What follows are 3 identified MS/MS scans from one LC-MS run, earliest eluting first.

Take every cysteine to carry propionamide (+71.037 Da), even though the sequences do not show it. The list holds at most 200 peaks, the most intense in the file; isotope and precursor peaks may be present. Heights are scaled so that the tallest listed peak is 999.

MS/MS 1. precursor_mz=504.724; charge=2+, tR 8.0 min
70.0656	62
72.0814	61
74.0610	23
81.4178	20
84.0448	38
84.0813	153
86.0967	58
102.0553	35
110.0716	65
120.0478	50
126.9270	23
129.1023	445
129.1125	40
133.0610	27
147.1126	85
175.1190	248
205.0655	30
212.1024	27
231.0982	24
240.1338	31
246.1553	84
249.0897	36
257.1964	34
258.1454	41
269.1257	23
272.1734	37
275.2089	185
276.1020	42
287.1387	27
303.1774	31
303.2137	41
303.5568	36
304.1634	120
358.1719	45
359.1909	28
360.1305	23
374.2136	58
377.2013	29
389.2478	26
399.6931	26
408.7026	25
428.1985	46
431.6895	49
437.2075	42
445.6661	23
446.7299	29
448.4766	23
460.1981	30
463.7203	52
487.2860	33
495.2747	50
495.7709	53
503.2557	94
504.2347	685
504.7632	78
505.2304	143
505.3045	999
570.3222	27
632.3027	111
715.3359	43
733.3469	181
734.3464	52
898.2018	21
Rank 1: AGM(ox)TEEAQR - almost certain, 99%
Elemental formula: C38H65N13O17S
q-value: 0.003
Source protein: Nuclear pore complex protein (NUP107, E1BDU0)
Precursor neutral mass: 1007.433 Da
Matched peaks: 74.0610: immonium T; 84.0448: immonium E-H2O; 102.0553: immonium E; 129.1125: immonium R; 175.1190: y1; 212.1024: b3-CH4SO; 276.1020: b3; 303.1774: y2; 358.1719: y6-H2O++; 374.2136: y3; 431.6895: y7-H2O++; 460.1981: y8-H2O++; 632.3027: y5; 715.3359: y6-H2O; 733.3469: y6; 734.3464: y6 13C

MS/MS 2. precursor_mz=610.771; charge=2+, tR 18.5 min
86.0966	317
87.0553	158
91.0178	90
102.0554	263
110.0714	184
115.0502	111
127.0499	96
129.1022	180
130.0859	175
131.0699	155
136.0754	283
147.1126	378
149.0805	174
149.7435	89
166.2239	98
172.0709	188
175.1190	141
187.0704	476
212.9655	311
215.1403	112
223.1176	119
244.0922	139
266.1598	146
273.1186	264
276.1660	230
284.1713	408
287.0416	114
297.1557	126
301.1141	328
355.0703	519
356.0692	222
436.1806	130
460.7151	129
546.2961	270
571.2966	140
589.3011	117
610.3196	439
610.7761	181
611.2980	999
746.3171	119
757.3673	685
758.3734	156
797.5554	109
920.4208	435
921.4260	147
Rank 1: GGGEYGETWHK - almost certain, 99%
Elemental formula: C54H73N15O18
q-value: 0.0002
Source protein: Prolyl endopeptidase (PREP, Q9XTA2)
Precursor neutral mass: 1219.527 Da
Matched peaks: 87.0553: a2; 102.0554: immonium E; 110.0714: immonium H; 115.0502: b2; 129.1022: y1-H2O; 130.0859: y1-NH3; 136.0754: immonium Y; 147.1126: y1; 172.0709: b3; 187.0704: internal GE; 244.0922: internal GGE; 266.1598: y2-H2O; 273.1186: a4; 284.1713: y2; 301.1141: b4; 460.7151: y7++; 571.2966: y4; 757.3673: y6; 758.3734: y6 13C; 920.4208: y7; 921.4260: y7 13C

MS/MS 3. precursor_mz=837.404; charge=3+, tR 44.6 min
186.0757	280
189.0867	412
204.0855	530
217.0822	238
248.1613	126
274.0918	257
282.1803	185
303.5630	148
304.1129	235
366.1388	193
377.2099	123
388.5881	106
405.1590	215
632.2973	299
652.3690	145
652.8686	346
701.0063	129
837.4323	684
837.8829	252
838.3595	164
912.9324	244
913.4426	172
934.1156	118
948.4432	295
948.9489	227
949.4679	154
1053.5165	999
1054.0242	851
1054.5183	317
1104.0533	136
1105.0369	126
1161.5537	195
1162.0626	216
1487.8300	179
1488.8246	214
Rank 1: TSDTPLALDSTNTEKETSLEETK - highly likely, 90%
Elemental formula: C103H172N26O46
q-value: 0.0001
Source protein: E3 ubiquitin-protein ligase HUWE1 (HUWE1, A0AAA9SGA6)
Precursor neutral mass: 2509.190 Da
Matched peaks: 189.0867: b2; 217.0822: internal DT; 248.1613: y2; 282.1803: internal PLA; 304.1129: b3; 377.2099: y3; 405.1590: b4; 912.9324: y16++; 948.4432: y17++; 948.9489: y17++ 13C; 1053.5165: y19++; 1054.0242: y19++ 13C; 1054.5183: y19++ 13C2; 1104.0533: y20++; 1161.5537: y21++; 1162.0626: y21++ 13C

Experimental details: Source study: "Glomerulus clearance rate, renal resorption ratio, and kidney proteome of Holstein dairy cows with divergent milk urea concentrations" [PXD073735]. The sample comes from Bos taurus. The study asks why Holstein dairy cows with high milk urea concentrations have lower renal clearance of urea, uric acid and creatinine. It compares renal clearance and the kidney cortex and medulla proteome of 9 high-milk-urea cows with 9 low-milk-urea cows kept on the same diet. The sample: strain: German Holstein; material: kidney cortex and medulla; medium: total mixed ration, 15% crude protein. Protein digestion was performed with trypsin. Measured on Q Exactive HF.